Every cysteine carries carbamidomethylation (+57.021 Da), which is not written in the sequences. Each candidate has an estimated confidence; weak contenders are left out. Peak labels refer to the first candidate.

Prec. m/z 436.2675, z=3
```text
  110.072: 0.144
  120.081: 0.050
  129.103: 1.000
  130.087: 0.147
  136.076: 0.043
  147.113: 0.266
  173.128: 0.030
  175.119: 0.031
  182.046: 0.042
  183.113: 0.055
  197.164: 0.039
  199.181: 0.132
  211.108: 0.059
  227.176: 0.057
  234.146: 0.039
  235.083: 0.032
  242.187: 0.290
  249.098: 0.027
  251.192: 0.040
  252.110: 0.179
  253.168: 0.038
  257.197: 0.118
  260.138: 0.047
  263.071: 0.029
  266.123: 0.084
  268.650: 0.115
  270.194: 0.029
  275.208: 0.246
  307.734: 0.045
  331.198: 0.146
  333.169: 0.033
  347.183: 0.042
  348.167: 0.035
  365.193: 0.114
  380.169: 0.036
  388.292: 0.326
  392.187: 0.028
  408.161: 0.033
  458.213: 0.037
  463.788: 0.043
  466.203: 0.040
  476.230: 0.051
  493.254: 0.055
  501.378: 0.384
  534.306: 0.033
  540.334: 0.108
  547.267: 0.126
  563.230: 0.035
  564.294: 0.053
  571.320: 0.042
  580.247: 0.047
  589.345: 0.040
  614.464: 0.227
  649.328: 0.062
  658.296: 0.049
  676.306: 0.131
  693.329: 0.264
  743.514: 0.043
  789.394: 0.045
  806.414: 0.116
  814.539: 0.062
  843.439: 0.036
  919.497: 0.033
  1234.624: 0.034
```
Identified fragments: 147.11 y1 | 275.21 y2 | 388.29 y3 | 501.38 y4 | 251.19 y4++ | 614.46 y5 | 307.73 y5++ | 743.51 y6 | 814.54 y7 | 540.33 y9++ | 365.19 b3 | 493.25 b4 | 564.29 b5 | 693.33 b6 | 806.41 b7 | 919.50 b8 | 129.10 y1-H2O | 130.09 y1-NH3 | 257.20 y2-H2O | 211.11 b2-NH3 | 347.18 b3-H2O | 348.17 b3-NH3 | 476.23 b4-NH3 | 547.27 b5-NH3 | 676.31 b6-NH3 | 789.39 b7-NH3 | 199.18 int. LL-CO | 227.18 int. LL | 242.19 int. LK | 252.11 int. NH | 266.12 int. HQ | 380.17 int. NHQ | 466.20 int. HQAE | 110.07 immonium H
Matches:
1) LNHQAELLLKK - 99%
Modified residues: none
Elemental formula: C59H103N17O16
Mass error: +2.9 ppm
Intensity explained: 79%
Cleavages seen: 9 of 10
Precursor neutral mass: 1305.781 Da

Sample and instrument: Sample: Homo sapiens. The protease here was trypsin. Fragmented by HCD.